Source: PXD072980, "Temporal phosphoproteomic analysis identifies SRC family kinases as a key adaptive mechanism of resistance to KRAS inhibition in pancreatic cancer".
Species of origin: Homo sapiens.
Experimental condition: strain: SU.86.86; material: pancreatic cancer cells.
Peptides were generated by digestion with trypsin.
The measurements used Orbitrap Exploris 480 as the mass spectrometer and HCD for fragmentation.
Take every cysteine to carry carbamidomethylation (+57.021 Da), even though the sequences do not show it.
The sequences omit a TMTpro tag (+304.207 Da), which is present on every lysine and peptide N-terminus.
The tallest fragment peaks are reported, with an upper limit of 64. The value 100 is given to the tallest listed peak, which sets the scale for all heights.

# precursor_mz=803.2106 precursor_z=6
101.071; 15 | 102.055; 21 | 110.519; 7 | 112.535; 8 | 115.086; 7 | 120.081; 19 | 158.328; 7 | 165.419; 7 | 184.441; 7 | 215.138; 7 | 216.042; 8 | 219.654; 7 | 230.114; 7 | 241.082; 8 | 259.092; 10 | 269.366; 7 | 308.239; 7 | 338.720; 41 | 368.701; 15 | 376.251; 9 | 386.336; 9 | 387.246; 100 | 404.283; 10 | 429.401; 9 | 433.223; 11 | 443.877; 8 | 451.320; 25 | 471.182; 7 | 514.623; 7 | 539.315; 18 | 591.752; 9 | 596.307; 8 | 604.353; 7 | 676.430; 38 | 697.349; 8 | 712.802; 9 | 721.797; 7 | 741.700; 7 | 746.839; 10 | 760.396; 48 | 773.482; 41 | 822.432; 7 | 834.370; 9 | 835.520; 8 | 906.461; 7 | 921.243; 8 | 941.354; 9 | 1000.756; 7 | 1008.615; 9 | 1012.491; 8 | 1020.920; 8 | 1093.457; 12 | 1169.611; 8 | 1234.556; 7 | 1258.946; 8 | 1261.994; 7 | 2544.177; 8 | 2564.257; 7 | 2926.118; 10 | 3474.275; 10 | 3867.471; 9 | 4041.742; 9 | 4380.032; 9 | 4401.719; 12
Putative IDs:
#1 AYS[Phospho]QEEITQGFEETGDTLYAPY[Phospho]STHFQLQNQPPQK, probability 25%
#2 AYS[Phospho]QEEITQGFEETGDTLY[Phospho]APYSTHFQLQNQPPQK, probability 20%
The peaks do not settle the modification site.
Ion assignments for the first candidate: 387.246 -> y4++ | 338.720 -> y3++ | 773.482 -> y4 | 676.430 -> y3 | 451.320 -> y1 | 102.055 -> imm(E) | 120.081 -> imm(F) | 539.315 -> b2 | 101.071 -> imm(Q) | 376.251 -> b1 | 834.370 -> b4 | 4041.742 -> b31 | 216.042 -> imm(Y(ph))